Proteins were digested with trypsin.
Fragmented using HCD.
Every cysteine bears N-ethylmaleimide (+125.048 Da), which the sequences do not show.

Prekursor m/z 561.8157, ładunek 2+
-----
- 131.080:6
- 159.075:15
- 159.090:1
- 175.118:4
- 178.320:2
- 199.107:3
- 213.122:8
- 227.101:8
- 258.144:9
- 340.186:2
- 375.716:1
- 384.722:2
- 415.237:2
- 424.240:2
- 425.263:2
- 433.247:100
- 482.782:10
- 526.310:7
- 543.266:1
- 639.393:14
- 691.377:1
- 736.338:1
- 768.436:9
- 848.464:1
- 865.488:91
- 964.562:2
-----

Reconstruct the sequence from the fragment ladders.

The precursor ion (m/z 561.8157, charge 2+) has a neutral mass of 1121.617 Da.

Here is the y series, read from the C-terminus and starting from water plus a proton (19.018):
y1 175.118: +156.100 = R
y3 425.263: +250.145 = a gap (could be H + L/I, in either order)
y4 526.310: +101.047 = T
y5 639.393: +113.083 = L/I
y6 768.436: +129.043 = E
y7 865.488: +97.052 = P
y8 964.562: +99.074 = V
Last y -> MH+ (whole peptide): 158.06 = a gap (could be A + S, or G + T, in either order)

Beginning at a proton (1.007), read the b ions from the N-terminus:
b2 159.075: +158.068 = a gap (could be A + S, or G + T, in either order)
b3 258.144: +99.069 = V

These steps get as far as <gap 158.068>VPELT<gap 250.145>R, leaving the gaps open. Mass does not tell L from I, so L stands for either.

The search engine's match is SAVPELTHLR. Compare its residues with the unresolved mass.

SA weighs 158.069, for the gap of 158.068.
HL weighs 250.143, for the gap of 250.145.
Its calculated mass is 1121.619 Da, and the precursor gives 1121.617.

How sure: near certain, 99%
Peak identities:
- a2, 131.080
- b2, 159.075
- y1, 175.118
- internal-PE-CO, 199.107
- internal-PE, 227.101
- b3, 258.144
- internal-PEL, 340.186
- y6-H2O(2+), 375.716
- y6(2+), 384.722
- y7-H2O(2+), 424.240
- y3, 425.263
- y7(2+), 433.247
- y8(2+), 482.782
- y4, 526.310
- y5, 639.393
- internal-PELTHL, 691.377
- y6, 768.436
- y7-NH3, 848.464
- y7, 865.488
- y8, 964.562